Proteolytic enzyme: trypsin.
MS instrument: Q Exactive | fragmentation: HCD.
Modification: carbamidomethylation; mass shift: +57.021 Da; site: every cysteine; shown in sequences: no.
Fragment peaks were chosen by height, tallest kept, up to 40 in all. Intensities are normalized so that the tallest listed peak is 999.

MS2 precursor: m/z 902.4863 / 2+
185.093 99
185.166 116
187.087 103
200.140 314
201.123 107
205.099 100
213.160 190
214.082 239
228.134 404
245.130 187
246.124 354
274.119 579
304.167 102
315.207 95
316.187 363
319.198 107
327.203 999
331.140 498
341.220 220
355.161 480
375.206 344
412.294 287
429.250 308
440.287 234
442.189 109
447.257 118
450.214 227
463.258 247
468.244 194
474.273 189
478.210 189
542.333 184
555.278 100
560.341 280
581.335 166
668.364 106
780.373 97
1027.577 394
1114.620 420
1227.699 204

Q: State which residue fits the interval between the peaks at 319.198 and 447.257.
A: The gap amounts to 128.059; the matching residue is glutamine (Q) at residue mass 128.059.

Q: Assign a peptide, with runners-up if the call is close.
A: SWGFVISPEQILQTAK
Confidence: almost certain
Close rivals: none close

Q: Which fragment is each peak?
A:
200.140 → y2-H2O+
201.123 → y2-NH3+
246.124 → a2+
274.119 → b2+
304.167 → GFV internal
319.198 → y3+
331.140 → b3+
355.161 → PEQ internal
429.250 → y4-H2O+
447.257 → y4+
450.214 → a4+
468.244 → PEQI internal
478.210 → b4+
542.333 → y5-H2O+
560.341 → y5+
1027.577 → y9+
1114.620 → y10+
1227.699 → y11+